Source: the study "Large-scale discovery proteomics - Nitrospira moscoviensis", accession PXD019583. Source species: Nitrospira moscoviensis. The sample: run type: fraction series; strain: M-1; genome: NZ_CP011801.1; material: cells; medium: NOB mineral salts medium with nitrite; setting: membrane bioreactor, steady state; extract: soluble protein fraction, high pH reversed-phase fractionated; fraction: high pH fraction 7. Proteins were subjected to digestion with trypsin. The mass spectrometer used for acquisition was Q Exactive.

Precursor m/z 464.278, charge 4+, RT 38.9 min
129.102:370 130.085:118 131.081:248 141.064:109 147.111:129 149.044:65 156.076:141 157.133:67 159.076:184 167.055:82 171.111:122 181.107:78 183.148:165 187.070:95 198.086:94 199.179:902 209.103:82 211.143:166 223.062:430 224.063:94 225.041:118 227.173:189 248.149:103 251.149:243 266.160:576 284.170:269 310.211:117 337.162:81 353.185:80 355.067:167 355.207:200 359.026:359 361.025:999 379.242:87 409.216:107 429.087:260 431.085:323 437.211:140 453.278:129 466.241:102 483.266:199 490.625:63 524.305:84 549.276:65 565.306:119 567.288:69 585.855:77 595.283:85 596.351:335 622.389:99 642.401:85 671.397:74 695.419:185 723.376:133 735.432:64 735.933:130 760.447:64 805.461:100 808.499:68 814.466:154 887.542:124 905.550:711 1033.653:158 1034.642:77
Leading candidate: ILGTGELHKPLVIQAHK
Posterior probability: 99%
Not ruled out: n/a
PTMs: none; Molecular formula: C85H144N24O22; Theoretical neutral mass: 1853.0887 Da; Intensity explained: 49%; Protein match: Large ribosomal subunit protein uL15 (rplO, A0A0K2G9M5); Protein positions: 111-127; Protein's organism: Nitrospira moscoviensis; Order not fixed by the main ion series: G3-T4, G5-E6
Interpreted peaks:
199.179: a2
905.550: y8
266.160: y2-H2O
129.102: y1-H2O
596.351: y5
284.170: y2
355.207: y3
483.266: y4
227.173: b2
695.419: y6
1033.653: y9
814.466: y15²⁺
437.211: GELH internal
147.111: y1
453.278: y8²⁺
130.085: y1-NH3
310.211: PLV internal
466.241: y4-NH3
805.461: y15-H2O²⁺
622.389: PLVIQA internal
379.242: LHK internal
642.401: y11²⁺
524.305: b15³⁺
337.162: QAH internal
585.855: y10²⁺
808.499: y7
735.432: y13²⁺
490.625: y13³⁺